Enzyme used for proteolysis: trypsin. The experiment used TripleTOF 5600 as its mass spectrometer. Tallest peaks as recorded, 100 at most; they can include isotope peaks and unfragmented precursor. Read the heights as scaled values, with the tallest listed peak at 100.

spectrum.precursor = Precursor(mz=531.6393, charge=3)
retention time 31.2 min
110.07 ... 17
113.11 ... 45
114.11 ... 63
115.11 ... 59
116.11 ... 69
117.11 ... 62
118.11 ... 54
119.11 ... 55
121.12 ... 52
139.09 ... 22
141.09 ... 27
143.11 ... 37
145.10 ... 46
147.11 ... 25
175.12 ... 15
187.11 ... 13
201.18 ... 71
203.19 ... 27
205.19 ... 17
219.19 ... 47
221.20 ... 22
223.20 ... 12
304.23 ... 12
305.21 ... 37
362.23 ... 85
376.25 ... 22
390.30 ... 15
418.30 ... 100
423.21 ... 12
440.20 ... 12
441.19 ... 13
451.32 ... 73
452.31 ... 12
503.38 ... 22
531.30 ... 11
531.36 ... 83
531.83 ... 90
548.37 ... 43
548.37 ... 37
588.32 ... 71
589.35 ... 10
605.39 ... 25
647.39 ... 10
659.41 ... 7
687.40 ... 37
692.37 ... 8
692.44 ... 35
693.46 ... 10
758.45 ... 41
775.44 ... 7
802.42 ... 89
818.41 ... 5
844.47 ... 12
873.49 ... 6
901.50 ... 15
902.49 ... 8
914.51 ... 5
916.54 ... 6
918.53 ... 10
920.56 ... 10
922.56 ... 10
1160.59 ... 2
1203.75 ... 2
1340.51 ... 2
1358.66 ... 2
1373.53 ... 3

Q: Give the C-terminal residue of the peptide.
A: Lysine, symbol K.

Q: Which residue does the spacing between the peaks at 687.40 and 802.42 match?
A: Gap 115.02: aspartate (D), residue mass 115.03.

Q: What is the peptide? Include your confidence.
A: [iTRAQ8plex]-GPEVDVSGPK[iTRAQ8plex] (secure, 99%)

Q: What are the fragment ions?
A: 802.42: b5; 362.23: b1; 451.32: y1; 588.32: b3; 116.11: reporter ion; 114.11: reporter ion; 117.11: reporter ion; 115.11: reporter ion; 119.11: reporter ion; 118.11: reporter ion; 121.12: reporter ion; 113.11: reporter ion; 548.37: y2; 305.21: tag ion; 687.40: b4; 605.39: y3; 901.50: b6; 873.49: a6

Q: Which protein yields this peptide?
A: Neuroblast differentiation-associated protein AHNAK (AHNAK, Q09666), residues 3331 to 3340.

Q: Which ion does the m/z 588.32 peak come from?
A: The peak at m/z 588.32 belongs to b3, i.e. the first 3 residues (GPE), charge 1+.

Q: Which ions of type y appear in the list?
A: y1, y2 and y3.